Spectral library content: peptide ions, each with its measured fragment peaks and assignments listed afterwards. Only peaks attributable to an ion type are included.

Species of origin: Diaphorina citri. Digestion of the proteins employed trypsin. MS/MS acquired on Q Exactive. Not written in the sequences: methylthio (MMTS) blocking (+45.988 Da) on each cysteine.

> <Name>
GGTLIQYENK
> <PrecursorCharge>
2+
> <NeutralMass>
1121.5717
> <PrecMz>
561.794
#m/z  Intensität  Zuordnung
84.045  235  imm(E-H2O)
84.081  331  imm(K-NH3)
86.097  1000  imm(L/I)
101.071  108  imm(Q)
129.102  602  y1-H2O
130.086  99  y1-NH3
136.075  268  imm(Y)
147.113  204  y1
187.144  220  int. TL-CO
197.129  94  int. TL-H2O
198.087  177  b3-H2O
199.180  113  int. LI-CO
215.139  107  int. TL
216.098  491  b3
227.176  91  int. LI
242.150  125  int. IQ
244.129  123  y2-NH3
261.155  350  y2
301.187  105  a4
311.171  404  b4-H2O
329.182  227  b4
372.186  105  y3-H2O
390.197  126  y3
553.264  270  y4
663.309  204  y5-H2O
664.292  296  y5-NH3
681.320  313  y5
794.403  537  y6
Probability correct: 0.99

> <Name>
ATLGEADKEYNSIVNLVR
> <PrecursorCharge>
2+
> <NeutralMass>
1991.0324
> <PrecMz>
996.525
#m/z  Intensität  Zuordnung
173.092  125  b2
175.119  580  y1
244.130  168  int. DK
258.109  182  int. GEA
268.166  340  b3-H2O
300.157  242  int. LGE
325.189  150  b4-H2O
371.192  187  int. LGEA
387.273  197  y3
501.314  269  y4
600.385  454  y5
667.880  322  y11^2
800.501  322  y7
914.540  517  y8
915.440  262  b9
987.518  388  p-H2O^2
1077.604  765  y9
1206.644  1000  y10
1334.746  564  y11
1449.778  443  y12
1520.817  545  y13
Probability correct: 0.99

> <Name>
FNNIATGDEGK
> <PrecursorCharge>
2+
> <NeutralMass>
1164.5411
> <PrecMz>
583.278
#m/z  Intensität  Zuordnung
84.045  65  imm(E-H2O)
84.081  224  imm(K-NH3)
86.097  261  imm(L/I)
87.056  66  imm(N)
102.055  38  imm(E)
120.081  1000  imm(F)
129.102  434  y1-H2O
130.086  49  y1-NH3
147.113  123  y1
204.134  94  y2
229.093  46  int. NN
245.091  74  b2-NH3
262.118  243  b2
274.103  29  int. TGD
315.166  64  y3-H2O
333.175  50  y3
359.133  30  b3-NH3
376.159  122  b3
505.226  44  y5
606.272  79  y6
659.307  43  y7-H2O
677.311  268  y7
904.437  57  y9
Probability correct: 0.99

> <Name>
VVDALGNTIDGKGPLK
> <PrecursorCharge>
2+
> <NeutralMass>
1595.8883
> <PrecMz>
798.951
#m/z  Intensität  Zuordnung
129.102  135  y1-H2O
147.112  115  y1
159.075  63  int. DA-CO
171.149  373  a2
187.071  60  int. DA
199.144  230  b2
260.194  76  y2
286.139  143  int. VDA
300.155  97  int. DAL
314.170  533  b3
357.213  131  a4
385.206  413  b4
399.222  281  int. VDAL
414.270  272  y4
599.385  453  y6
642.378  99  y13^2
699.879  167  y14^2
714.414  245  y7
827.498  132  y8
928.551  182  y9
1042.594  212  y10
1082.576  128  y11-NH3
1099.610  1000  y11
1212.691  264  y12
1398.765  242  y14
Probability correct: 0.99

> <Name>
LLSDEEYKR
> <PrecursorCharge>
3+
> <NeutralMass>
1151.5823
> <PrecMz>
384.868
#m/z  Intensität  Zuordnung
84.045  89  imm(E-H2O)
84.081  183  imm(K-NH3)
86.097  1000  imm(L/I)
102.055  84  imm(E)
136.075  164  imm(Y)
175.071  84  int. SD-CO
175.118  177  y1
199.180  219  a2
203.066  98  int. SD
259.092  36  int. EE
303.210  35  y2
332.109  44  int. SDE
353.680  82  y5-H2O^2
362.685  39  y5^2
463.712  71  y7^2
595.320  86  y4
724.361  96  y5
839.391  42  y6
Probability correct: 0.99